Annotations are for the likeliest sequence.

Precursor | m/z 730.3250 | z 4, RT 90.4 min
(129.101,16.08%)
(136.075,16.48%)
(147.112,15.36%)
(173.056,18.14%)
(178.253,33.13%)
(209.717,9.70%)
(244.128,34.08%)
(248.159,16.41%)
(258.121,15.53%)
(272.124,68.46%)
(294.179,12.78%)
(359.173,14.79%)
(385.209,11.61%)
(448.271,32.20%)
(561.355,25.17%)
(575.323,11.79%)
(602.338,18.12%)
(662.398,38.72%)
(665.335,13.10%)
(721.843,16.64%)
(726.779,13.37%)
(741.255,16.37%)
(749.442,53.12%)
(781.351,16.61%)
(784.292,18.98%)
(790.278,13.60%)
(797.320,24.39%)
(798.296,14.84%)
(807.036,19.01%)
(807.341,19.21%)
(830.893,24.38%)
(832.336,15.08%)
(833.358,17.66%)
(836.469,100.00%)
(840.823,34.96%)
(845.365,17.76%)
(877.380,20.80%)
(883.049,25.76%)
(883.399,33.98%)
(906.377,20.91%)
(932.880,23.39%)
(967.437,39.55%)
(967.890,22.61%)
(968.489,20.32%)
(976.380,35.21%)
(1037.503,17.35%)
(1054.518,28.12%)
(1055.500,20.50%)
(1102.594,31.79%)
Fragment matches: y1 (147.112); y2 (248.159); y4 (448.271); y5 (561.355); y6 (662.398); y7 (749.442); y8 (836.469); y23+++ (845.365); y24+++ (883.049); b2 (173.056); b3 (272.124); b4 (385.209); b17++ (932.880); b18++ (976.380); y1-H2O (129.101); y10-NH3 (1037.503); b18-NH3++ (967.890); a3 (244.128); immonium Y (136.075)
Peptide candidates: {"DGVLDSVTDQDSKDSTYSMSSTLSLTK, carrying a calcium ion in place of two protons (+37.947 Da) at an undetermined site": "uncertain"}
Measured neutral mass: 2917.271 Da

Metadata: Sample conditions: organism: Saccharomyces cerevisiae. Digest: trypsin. MS/MS fragmentation: HCD.